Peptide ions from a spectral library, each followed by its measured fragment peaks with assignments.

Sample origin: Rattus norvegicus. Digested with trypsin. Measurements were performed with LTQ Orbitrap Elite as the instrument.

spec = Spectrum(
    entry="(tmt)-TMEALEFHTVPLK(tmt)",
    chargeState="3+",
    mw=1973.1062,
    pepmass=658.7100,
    masses=np.array([586.412,110.071,904.465,376.276,1051.533,120.081,775.422,662.338,230.170,636.318,685.481,786.528,489.360,671.855,591.300,645.324,594.799,239.114,285.135,1023.537,644.381,876.470,221.103,531.297,623.310,368.172,102.055,175.119,622.322,585.410,343.255,903.464,652.704,193.108,331.218,430.287,747.425,871.471,257.139,887.559,453.293,1162.717,292.177,386.182,715.419,456.338,195.088,580.802,841.417,631.326,587.378,597.348,969.474,173.128,183.149,276.145,429.284,712.376,923.587,136.075,462.257,248.180,320.171,433.295]),
    heights=np.array([1.00,0.76,0.60,0.36,0.34,0.26,0.26,0.25,0.24,0.18,0.18,0.15,0.11,0.11,0.10,0.09,0.08,0.07,0.07,0.06,0.06,0.06,0.06,0.05,0.05,0.05,0.05,0.05,0.04,0.04,0.04,0.04,0.04,0.03,0.03,0.03,0.03,0.03,0.03,0.03,0.03,0.03,0.03,0.03,0.03,0.03,0.03,0.03,0.03,0.03,0.03,0.03,0.03,0.03,0.03,0.02,0.02,0.02,0.02,0.02,0.02,0.02,0.02,0.02]),
    annotation=["y3","Imm-H","b6","y1","b7","Imm-F","b5","b4","cleaved tag","b9-18(2+)","y4","y5","y2","","b3","b9(2+)","b8(2+)","int(HT)","int(FH)","a7","","a6","int(HT-18)","","","int(FHT-18)","Imm-E","","","","","","prec-18(3+)","","b1","","a5","","int(FH-28)","","y6-18(2+)","","","int(FHT)","","","","","","","","","","","","","","","y6","","b2","","",""]
)
Chance of being right: 99%

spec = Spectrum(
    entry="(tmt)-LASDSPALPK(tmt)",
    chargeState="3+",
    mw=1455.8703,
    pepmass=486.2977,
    masses=np.array([473.329,703.383,230.170,376.276,616.351,237.168,110.071,871.473,685.372,603.371,393.233,654.431,668.418,169.097,843.478,343.254,659.394,458.282,378.727,414.292,447.313,175.119,583.392,555.335,640.424,575.376,255.145,444.301,484.325,136.076,248.182,492.302,472.327,497.330,315.261,675.394,490.289,586.417,330.272,501.326,791.503,329.241,756.454,454.303,463.312,800.447,816.561,429.090,141.102,582.388,505.323,400.277,657.458,358.231,272.173,403.244,572.402,562.342,844.494,433.301,782.437,301.208,334.184,315.204]),
    heights=np.array([1.00,0.46,0.36,0.35,0.32,0.29,0.24,0.23,0.17,0.15,0.13,0.11,0.10,0.10,0.09,0.09,0.09,0.09,0.09,0.08,0.08,0.08,0.07,0.06,0.06,0.06,0.06,0.05,0.05,0.05,0.05,0.05,0.04,0.04,0.04,0.04,0.04,0.04,0.04,0.04,0.04,0.03,0.03,0.03,0.03,0.03,0.03,0.03,0.03,0.03,0.03,0.03,0.03,0.03,0.03,0.03,0.03,0.03,0.03,0.03,0.02,0.02,0.02,0.02]),
    annotation=["y2","b5","cleaved tag","y1","b4","y2(2+)","","b7","b5-18","","","","","int(PA)","a7","b1","","","","b2","","","","","y4-17","","","","","","","","","","a1","","","y3","","b3","","","","","","","","","int(PA-28)","","","","","","","","","","","","","","",""]
)
Chance of being right: 99%

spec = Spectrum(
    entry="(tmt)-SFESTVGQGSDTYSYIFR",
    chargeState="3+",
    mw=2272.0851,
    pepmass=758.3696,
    masses=np.array([299.061,359.028,230.170,781.391,763.383,429.088,415.037,136.076,355.070,1208.567,680.347,376.275,175.119,239.094,1064.518,167.055,848.442,464.272,593.317,149.045,225.043,281.051,524.813,949.490,343.255,221.084,110.071,1209.587,341.017,662.341,685.371,344.976,709.429,937.499,880.470,776.483,753.405,120.081,604.319,1009.582,782.406,1357.773,227.102,315.260,1394.660,684.409,186.087,317.203,506.320,1359.791,102.117,101.070,342.706,646.365,322.189,1460.123,285.010,168.787,741.384,1173.650,1788.553,102.100,169.133,463.575]),
    heights=np.array([1.00,0.98,0.96,0.79,0.71,0.56,0.52,0.48,0.47,0.46,0.45,0.45,0.41,0.37,0.36,0.36,0.35,0.35,0.34,0.34,0.33,0.32,0.32,0.31,0.30,0.29,0.28,0.27,0.27,0.27,0.26,0.26,0.26,0.26,0.25,0.24,0.23,0.23,0.23,0.22,0.22,0.21,0.20,0.20,0.20,0.19,0.19,0.19,0.18,0.18,0.18,0.17,0.17,0.17,0.17,0.16,0.16,0.16,0.16,0.16,0.15,0.15,0.15,0.15]),
    annotation=["","","cleaved tag","b5","b5-18","","","Imm-Y","","y10","b4","","y1","","y8","","y6","b2","b3","","","","","y7","","","","b10","","b4-18","y5","","","b7","b6","","a5","Imm-F","","","","","","","","","","b1","","","","Imm-Q","","","y2","","","","","","","","",""]
)
Chance of being right: 99%

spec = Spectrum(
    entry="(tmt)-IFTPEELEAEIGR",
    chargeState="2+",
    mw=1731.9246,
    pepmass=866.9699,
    masses=np.array([230.170,447.312,657.378,376.278,301.207,343.255,875.497,1391.726,490.325,315.260,591.376,473.330,1059.624,1390.720,1142.591,429.090,1575.860,562.344,414.294,1578.866,545.309,728.422,1574.865,1577.858,1077.671,175.119,345.224,746.469,102.148,675.429,273.213,330.748,1045.538,946.519,787.434,916.490,176.159,859.556,1414.161,557.135,542.350,672.904,386.299,151.419,102.055,102.113,152.178]),
    heights=np.array([1.00,0.48,0.29,0.23,0.23,0.21,0.19,0.18,0.18,0.18,0.18,0.18,0.17,0.17,0.16,0.16,0.16,0.15,0.15,0.15,0.15,0.13,0.13,0.13,0.12,0.11,0.11,0.10,0.10,0.10,0.10,0.09,0.09,0.09,0.08,0.08,0.08,0.08,0.08,0.07,0.07,0.06,0.06,0.06,0.06,0.06,0.05]),
    annotation=["cleaved tag","","","","","b1","","y12 isotope","b2","a1","b3","","","y12","y10","","","","","","y5","","","","","y1","y3","","","","","","y9","b6","y7","y8","","","","","","","","","Imm-E","",""]
)
Chance of being right: 99%

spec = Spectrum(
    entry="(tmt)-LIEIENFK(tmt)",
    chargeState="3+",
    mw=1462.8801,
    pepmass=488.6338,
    masses=np.array([460.261,585.381,376.276,359.213,230.170,456.338,120.081,343.255,523.344,102.056,637.386,429.089,698.464,331.218,557.387,560.676,418.996,827.509,315.259,749.402,620.362,799.516,318.194,670.471,386.261,328.129,400.986,330.771,731.389,199.071,168.436,680.457,175.087,181.110,132.815,168.847,168.881,102.124]),
    heights=np.array([1.00,0.89,0.72,0.68,0.53,0.34,0.26,0.23,0.22,0.19,0.19,0.17,0.16,0.12,0.12,0.11,0.10,0.10,0.09,0.08,0.08,0.07,0.07,0.07,0.07,0.07,0.06,0.06,0.06,0.06,0.05,0.05,0.05,0.04,0.04,0.04,0.04,0.04]),
    annotation=["","b3","y1","","cleaved tag","b2","Imm-F","b1","y2","Imm-E","y3","","b4","","a3","","","b5","a1","y4-17","y3-17","a5","","a4","","","","","","","","b4-18","","","","","",""]
)
Chance of being right: 99%